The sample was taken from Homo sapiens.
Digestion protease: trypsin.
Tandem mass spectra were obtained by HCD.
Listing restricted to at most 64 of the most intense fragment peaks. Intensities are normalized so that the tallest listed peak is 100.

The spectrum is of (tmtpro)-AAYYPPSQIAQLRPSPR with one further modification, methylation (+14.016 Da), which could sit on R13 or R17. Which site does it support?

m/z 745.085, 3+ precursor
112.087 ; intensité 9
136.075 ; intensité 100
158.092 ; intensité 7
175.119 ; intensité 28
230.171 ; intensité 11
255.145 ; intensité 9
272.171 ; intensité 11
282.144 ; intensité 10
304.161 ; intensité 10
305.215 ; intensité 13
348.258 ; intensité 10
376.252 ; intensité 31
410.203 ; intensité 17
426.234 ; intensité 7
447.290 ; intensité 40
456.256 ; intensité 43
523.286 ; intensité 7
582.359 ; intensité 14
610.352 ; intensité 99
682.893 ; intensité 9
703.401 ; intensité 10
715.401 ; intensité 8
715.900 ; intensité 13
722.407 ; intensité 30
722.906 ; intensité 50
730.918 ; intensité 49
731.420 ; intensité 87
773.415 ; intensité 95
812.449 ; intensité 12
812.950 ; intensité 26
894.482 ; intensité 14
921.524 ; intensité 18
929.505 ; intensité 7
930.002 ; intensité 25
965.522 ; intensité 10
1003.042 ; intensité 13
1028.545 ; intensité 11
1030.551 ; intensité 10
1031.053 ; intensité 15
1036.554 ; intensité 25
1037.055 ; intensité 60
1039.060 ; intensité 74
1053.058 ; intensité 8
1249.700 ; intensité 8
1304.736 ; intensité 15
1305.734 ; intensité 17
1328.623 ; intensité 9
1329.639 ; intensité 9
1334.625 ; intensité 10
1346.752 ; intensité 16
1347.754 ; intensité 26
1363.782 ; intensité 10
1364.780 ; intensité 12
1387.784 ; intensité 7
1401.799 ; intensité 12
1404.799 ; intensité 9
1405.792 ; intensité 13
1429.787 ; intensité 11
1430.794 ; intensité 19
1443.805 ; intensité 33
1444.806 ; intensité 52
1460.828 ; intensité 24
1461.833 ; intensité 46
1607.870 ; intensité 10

Placement on R13 fits y1 at 175.119, y2 at 272.171 and y4 at 456.256; placement on R17 does not. The location is R13: (tmtpro)-AAYYPPSQIAQLR(me)PSPR.

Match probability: 0.85
Fragment assignments: 112.087 imm(R-NH3); 136.075 imm(Y); 158.092 y1-NH3; 175.119 y1; 255.145 y2-NH3; 272.171 y2; 282.144 internal PPS; 305.215 tag ion; 348.258 a1; 376.252 b1; 410.203 internal PPSQ; 426.234 internal PSQI; 447.290 b2; 456.256 y4; 523.286 internal PPSQI; 582.359 a3; 610.352 b3; 722.407 y13-NH3++; 722.906 y13-NH3++ isotope; 730.918 y13++; 731.420 y13++ isotope; 773.415 b4; 812.449 y14++; 921.524 y8-NH3; 929.505 y16++; 1036.554 b7-H2O; 1249.700 y11-NH3; 1346.752 y12-NH3; 1347.754 y12-NH3 isotope; 1363.782 y12; 1364.780 y12 isotope; 1443.805 y13-NH3; 1444.806 y13-NH3 isotope; 1460.828 y13; 1607.870 b12